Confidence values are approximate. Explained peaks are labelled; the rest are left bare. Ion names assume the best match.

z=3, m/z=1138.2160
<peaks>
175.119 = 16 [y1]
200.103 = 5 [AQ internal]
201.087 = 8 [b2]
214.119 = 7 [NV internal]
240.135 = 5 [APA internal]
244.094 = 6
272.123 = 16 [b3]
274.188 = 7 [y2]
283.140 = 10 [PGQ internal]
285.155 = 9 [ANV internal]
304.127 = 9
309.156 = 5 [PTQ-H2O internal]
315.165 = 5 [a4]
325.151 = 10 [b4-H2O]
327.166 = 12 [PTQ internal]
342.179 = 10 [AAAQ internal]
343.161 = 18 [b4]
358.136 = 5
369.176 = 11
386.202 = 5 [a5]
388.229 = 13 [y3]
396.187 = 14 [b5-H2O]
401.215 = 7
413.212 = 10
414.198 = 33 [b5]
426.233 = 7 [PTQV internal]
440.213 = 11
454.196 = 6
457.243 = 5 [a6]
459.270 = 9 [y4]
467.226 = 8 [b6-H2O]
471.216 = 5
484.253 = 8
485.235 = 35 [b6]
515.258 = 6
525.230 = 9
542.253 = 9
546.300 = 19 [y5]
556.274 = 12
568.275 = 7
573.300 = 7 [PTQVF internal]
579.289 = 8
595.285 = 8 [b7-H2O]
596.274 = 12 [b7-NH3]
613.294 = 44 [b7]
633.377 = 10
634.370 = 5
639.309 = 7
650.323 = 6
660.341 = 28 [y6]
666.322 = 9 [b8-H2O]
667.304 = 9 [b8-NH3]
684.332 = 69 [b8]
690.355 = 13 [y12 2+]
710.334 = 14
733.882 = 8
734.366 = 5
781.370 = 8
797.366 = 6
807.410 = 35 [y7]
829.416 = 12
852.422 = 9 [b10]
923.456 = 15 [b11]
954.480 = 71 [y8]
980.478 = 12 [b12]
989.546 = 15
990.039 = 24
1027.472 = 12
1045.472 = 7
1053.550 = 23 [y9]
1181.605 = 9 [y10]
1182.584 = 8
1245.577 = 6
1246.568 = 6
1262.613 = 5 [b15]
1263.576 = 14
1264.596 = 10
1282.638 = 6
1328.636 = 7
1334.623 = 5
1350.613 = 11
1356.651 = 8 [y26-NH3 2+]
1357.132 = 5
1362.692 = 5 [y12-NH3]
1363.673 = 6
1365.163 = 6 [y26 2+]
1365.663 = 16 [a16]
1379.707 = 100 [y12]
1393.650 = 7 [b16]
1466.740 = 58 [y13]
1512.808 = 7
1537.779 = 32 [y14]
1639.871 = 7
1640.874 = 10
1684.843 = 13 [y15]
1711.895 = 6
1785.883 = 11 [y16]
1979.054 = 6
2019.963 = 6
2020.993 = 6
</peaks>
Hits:
1. AEAAAAQAPAAGPGQMSFTFASPTQVFFNSANVR (confidence 0.99)
Elemental formula: C151H226N42O47S
Monoisotopic mass: 3411.6306 Da

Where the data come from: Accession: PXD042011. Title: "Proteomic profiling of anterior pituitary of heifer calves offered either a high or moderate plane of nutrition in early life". The sample was taken from Bos taurus. Sample details: material: anterior pituitary; time: 21 weeks of age. The peptides come from proteins digested with trypsin. Instrument used: Q Exactive HF. Fragmentation used: HCD.